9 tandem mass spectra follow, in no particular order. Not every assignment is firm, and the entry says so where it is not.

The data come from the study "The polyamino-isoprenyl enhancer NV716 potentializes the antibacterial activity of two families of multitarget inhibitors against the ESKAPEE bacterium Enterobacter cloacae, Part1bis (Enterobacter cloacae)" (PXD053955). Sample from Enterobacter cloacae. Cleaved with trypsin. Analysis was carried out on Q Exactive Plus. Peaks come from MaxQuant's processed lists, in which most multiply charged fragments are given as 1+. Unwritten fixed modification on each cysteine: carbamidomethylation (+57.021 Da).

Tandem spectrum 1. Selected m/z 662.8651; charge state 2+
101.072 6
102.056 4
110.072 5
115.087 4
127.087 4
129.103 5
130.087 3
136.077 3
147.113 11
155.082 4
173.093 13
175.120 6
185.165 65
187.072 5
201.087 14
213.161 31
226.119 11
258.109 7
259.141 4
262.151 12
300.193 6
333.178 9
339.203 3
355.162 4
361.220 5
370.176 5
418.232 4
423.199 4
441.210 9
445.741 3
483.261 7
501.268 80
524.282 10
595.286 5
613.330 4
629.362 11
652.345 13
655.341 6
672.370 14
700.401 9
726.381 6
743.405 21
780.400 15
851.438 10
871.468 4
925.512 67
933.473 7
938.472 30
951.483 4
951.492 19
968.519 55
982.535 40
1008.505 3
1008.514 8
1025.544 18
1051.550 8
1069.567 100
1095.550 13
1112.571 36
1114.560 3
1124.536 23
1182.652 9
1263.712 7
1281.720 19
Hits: {"VLSGPQAK[+43.0058]PAADK": 0.90}
PTMs: carbamylation on K8; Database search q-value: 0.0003
Peak labels:
147.113: y1
333.178: y3
501.268: y5
672.370: y6
743.405: y7
871.468: y8
968.519: y9
1025.544: y10
1112.571: y11
613.330: y12++
213.161: b2
300.193: b3
129.103: y1-H2O
130.087: y1-NH3
483.261: y5-H2O
655.341: y6-NH3
726.381: y7-NH3
951.492: y9-NH3
1008.514: y10-NH3
1095.550: y11-NH3
339.203: b4-H2O
185.165: a2
127.087: int GP-CO
155.082: int GP
187.072: int AD
226.119: int PQ
258.109: int AAD
355.162: int PAAD
370.176: int SGPQ
101.072: immonium Q

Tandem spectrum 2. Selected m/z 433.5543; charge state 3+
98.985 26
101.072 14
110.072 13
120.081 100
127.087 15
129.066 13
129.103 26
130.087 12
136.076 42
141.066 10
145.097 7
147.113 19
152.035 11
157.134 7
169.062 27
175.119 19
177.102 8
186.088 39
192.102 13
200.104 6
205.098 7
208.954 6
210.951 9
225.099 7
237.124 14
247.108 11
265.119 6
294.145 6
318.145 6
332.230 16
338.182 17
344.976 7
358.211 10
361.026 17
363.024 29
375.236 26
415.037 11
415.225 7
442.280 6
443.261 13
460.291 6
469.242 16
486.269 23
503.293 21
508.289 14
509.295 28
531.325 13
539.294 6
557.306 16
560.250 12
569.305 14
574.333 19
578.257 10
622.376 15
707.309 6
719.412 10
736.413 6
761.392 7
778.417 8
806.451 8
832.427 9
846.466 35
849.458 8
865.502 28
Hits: {"GQYTAGFAQGK[+43.0058]K": 0.90}
PTMs: carbamylation on K11; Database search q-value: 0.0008
Peak labels:
147.113: y1
375.236: y3
503.293: y4
574.333: y5
778.417: y7
849.458: y8
186.088: b2
578.257: b6
129.103: y1-H2O
130.087: y1-NH3
358.211: y3-NH3
486.269: y4-NH3
557.306: y5-NH3
761.392: y7-NH3
832.427: y8-NH3
169.062: b2-NH3
560.250: b6-H2O
707.309: b7-H2O
129.066: int AG
177.102: int GF-CO
200.104: int AQ
205.098: int GF
237.124: int YT-CO
247.108: int YT-H2O
265.119: int YT
101.072: immonium Q
120.081: immonium F
136.076: immonium Y

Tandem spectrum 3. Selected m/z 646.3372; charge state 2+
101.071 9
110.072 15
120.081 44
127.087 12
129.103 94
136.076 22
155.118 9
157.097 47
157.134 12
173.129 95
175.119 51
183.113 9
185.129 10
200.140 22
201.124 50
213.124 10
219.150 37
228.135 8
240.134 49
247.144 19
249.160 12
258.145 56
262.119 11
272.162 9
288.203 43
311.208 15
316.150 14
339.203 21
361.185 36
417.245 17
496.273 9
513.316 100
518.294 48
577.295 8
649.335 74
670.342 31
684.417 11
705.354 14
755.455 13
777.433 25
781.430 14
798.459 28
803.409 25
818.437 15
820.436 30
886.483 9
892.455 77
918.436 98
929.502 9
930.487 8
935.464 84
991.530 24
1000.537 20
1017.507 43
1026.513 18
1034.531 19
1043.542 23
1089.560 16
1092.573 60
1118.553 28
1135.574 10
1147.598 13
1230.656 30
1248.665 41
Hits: {"GVTVDK[+43.0058]MTELR": 0.90}
PTMs: carbamylation on K6; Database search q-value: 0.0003
Peak labels:
175.119: y1
288.203: y2
417.245: y3
518.294: y4
649.335: y5
820.436: y6
935.464: y7
1034.531: y8
1135.574: y9
157.097: b2
258.145: b3
803.409: y6-NH3
918.436: y7-NH3
1017.507: y8-NH3
1118.553: y9-NH3
240.134: b3-H2O
339.203: b4-H2O
129.103: a2
173.129: int VT-CO
183.113: int VT-H2O
201.124: int VT
316.150: int TVD

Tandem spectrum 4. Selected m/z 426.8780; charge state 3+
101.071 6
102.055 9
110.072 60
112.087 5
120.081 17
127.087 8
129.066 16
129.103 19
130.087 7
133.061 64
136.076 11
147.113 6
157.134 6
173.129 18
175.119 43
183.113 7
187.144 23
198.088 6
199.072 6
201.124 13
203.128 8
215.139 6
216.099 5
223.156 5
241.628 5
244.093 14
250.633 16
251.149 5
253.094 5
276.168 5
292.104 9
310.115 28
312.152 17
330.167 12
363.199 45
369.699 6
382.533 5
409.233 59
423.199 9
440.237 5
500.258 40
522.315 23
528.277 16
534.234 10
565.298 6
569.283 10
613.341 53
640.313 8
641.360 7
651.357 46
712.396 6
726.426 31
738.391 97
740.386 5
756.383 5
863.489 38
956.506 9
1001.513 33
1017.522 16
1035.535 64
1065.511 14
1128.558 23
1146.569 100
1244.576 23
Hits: {"N[+0.9840]QGDHLLHSTR": 0.70, "NQ[+0.9840]GDHLLHSTR": 0.25}
These differ only in where the modification sits.
Peak labels (top candidate):
175.119: y1
276.168: y2
363.199: y3
500.258: y4
250.633: y4++
613.341: y5
726.426: y6
863.489: y7
1035.535: y9
244.093: b2
241.628: y4-H2O++
1017.522: y9-H2O
1146.569: y10-NH3
216.099: a2
223.156: int HL-CO
251.149: int HL
253.094: int DH
310.115: int GDH
423.199: int GDHL
101.071: immonium Q
110.072: immonium H
112.087: immonium R-NH3

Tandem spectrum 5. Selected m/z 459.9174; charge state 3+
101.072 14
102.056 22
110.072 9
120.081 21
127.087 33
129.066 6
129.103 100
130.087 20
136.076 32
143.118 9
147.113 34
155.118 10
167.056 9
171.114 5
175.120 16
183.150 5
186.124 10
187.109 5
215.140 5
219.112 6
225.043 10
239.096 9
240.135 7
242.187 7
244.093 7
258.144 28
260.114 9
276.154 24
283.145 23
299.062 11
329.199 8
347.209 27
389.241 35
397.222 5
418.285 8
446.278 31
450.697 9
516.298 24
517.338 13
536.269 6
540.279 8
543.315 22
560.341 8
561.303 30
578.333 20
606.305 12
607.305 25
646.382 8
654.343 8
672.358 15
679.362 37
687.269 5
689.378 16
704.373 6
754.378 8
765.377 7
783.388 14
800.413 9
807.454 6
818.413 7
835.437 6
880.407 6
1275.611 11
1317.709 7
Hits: {"KFAVDQEK[+43.0058]LEK": 0.90}
PTMs: carbamylation on K8; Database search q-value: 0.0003
Peak labels:
147.113: y1
276.154: y2
389.241: y3
560.341: y4
689.378: y5
347.209: b3
446.278: b4
561.303: b5
818.413: b7
129.103: y1-H2O
130.087: y1-NH3
258.144: y2-H2O
543.315: y4-NH3
672.358: y5-NH3
800.413: y6-NH3
329.199: b3-H2O
418.285: a4
101.072: immonium Q
102.056: immonium E
120.081: immonium F

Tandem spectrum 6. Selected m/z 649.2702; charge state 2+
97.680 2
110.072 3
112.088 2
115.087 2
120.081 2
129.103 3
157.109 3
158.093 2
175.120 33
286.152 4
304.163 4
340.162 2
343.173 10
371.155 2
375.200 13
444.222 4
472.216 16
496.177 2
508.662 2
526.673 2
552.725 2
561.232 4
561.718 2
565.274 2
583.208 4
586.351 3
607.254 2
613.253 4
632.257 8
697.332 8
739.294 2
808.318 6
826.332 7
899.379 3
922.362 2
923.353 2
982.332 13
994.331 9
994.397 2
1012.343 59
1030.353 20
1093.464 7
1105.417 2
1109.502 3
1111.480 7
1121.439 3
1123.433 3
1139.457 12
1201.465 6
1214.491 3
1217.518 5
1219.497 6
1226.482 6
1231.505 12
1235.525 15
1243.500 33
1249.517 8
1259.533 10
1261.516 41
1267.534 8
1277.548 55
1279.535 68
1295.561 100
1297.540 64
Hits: {"GEREPQSDAER with an aluminium ion in place of three protons (+23.958 Da); the site is not settled": 0.90}
Peak labels:
175.120: y1
304.163: y2
375.200: y3
826.332: y7
1111.480: y9
343.173: b3
472.216: b4
697.332: b6
923.353: b8
994.397: b9
1123.433: b10
157.109: y1-H2O
158.093: y1-NH3
286.152: y2-H2O
496.177: y4-H2O
583.208: y5-H2O
808.318: y7-H2O
1093.464: y9-H2O
340.162: b6-H2O++
1105.417: b10-H2O
444.222: a4
1297.540: precursor
112.088: immonium R-NH3

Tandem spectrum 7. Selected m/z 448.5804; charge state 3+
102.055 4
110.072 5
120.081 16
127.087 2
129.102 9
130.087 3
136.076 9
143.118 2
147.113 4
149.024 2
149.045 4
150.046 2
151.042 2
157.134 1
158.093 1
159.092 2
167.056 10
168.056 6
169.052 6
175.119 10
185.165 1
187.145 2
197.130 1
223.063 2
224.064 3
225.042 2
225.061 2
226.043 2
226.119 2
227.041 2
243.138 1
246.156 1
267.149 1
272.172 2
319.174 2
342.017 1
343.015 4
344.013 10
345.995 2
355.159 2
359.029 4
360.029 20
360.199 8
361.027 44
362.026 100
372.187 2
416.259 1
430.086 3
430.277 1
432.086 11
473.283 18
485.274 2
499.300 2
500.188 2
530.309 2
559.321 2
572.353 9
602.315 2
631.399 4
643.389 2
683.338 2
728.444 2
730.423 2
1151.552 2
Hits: {"K[+43.0058]AELESAVLNAR": 0.70, "[+43.0058]-KAELESAVLNAR": 0.15}
These differ only in where the modification sits.
Peak labels (top candidate):
175.119: y1
246.156: y2
360.199: y3
473.283: y4
572.353: y5
643.389: y6
730.423: y7
372.187: b3
485.274: b4
243.138: b4++
158.093: y1-NH3
226.119: b2-NH3
355.159: b3-NH3
683.338: b6-H2O
102.055: immonium E

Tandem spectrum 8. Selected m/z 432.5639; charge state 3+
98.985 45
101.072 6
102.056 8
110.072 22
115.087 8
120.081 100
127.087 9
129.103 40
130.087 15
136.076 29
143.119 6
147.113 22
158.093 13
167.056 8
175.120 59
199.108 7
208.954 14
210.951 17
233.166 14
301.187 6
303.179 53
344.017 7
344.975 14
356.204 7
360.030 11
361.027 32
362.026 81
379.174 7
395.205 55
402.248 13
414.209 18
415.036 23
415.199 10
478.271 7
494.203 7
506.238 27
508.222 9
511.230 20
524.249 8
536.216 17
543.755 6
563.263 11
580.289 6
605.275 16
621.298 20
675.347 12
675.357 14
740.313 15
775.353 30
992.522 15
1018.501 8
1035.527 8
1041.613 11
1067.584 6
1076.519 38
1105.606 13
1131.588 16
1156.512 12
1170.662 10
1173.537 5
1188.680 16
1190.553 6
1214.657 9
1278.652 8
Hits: {"FLREEM[+15.9949]GVK[+43.0058]K": 0.40}
Peak labels:
147.113: y1
1035.527: y8
675.347: b5
129.103: y1-H2O
130.087: y1-NH3
301.187: y2-NH3
1018.501: y8-NH3
1131.588: y9-NH3
233.166: a2
102.056: immonium E
120.081: immonium F

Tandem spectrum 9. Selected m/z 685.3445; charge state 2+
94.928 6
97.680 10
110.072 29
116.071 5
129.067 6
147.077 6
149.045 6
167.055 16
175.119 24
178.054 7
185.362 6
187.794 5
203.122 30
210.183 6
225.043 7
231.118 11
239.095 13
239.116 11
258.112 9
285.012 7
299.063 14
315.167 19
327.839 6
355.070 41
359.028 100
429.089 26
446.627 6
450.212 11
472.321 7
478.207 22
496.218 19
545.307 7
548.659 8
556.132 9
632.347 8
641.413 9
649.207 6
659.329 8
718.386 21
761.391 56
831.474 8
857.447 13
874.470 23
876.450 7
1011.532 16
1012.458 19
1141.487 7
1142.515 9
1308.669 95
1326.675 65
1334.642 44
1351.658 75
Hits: {"EQTHLESAK[+43.0058]QR": 0.85}
PTMs: carbamylation on K9; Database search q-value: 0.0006
Peak labels:
175.119: y1
545.307: y4
632.347: y5
761.391: y6
874.470: y7
1011.532: y8
258.112: b2
496.218: b4
857.447: y7-NH3
478.207: b4-H2O
110.072: immonium H